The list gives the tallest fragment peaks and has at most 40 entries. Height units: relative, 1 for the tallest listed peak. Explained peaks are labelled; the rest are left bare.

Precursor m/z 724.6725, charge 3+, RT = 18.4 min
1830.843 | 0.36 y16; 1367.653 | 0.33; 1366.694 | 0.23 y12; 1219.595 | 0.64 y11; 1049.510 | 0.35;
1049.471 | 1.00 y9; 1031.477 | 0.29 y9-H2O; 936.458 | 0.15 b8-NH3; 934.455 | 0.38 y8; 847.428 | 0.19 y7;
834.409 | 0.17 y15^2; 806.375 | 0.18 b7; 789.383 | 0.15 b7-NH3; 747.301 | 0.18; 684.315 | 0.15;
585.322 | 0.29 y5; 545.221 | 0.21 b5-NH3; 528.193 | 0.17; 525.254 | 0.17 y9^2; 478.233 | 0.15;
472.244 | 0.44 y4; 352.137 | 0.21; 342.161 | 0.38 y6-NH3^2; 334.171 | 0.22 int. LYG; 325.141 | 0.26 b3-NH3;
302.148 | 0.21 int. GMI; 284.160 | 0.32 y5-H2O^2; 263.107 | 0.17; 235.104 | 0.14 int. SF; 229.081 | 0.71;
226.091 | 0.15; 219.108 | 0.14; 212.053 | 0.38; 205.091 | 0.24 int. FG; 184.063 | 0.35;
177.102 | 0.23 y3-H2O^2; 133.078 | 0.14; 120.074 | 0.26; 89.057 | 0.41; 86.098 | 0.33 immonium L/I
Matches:
1. NNLYGMIFGLN(+0.98)SFDITSHK - secure
Bonds covered: 9 of 18; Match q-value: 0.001; Stretches of unproven order: N1-L3, G5-I7, G9-L10, F13-D14, T16-K19

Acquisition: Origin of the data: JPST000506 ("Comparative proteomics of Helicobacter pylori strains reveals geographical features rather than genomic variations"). Sample conditions: organism: Helicobacter pylori. Cleavage enzyme: trypsin.